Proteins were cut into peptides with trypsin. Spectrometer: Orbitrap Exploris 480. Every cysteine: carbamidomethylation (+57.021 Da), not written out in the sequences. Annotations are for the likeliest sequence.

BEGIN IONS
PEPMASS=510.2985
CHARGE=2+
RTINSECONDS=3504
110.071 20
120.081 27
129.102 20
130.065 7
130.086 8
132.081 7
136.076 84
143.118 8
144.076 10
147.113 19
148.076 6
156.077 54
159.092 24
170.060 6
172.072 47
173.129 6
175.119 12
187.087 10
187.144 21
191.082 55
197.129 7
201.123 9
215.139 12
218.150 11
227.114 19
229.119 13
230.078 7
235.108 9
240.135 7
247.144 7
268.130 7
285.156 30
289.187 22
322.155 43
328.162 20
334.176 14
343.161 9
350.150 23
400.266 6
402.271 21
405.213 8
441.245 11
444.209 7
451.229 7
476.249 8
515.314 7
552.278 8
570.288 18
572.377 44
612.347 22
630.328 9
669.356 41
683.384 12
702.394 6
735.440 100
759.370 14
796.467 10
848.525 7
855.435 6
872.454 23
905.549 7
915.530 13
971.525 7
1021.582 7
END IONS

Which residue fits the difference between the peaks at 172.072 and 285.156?
It works out to 113.084, which fits leucine or isoleucine (L/I) (residue mass 113.084).

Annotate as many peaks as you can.
147.113 [y1], 218.150 [y2], 289.187 [y3], 402.271 [y4], 572.377 [y6], 735.440 [y7], 848.525 [y8], 905.549 [y9], 172.072 [b2], 285.156 [b3], 129.102 [y1-H2O], 130.086 [y1-NH3], 201.123 [y2-NH3], 268.130 [b3-NH3], 144.076 [a2], 334.176 [internal-GIY], 136.076 [immonium Y]

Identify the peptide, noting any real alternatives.
NGIYGIIAAK
How sure: 0.99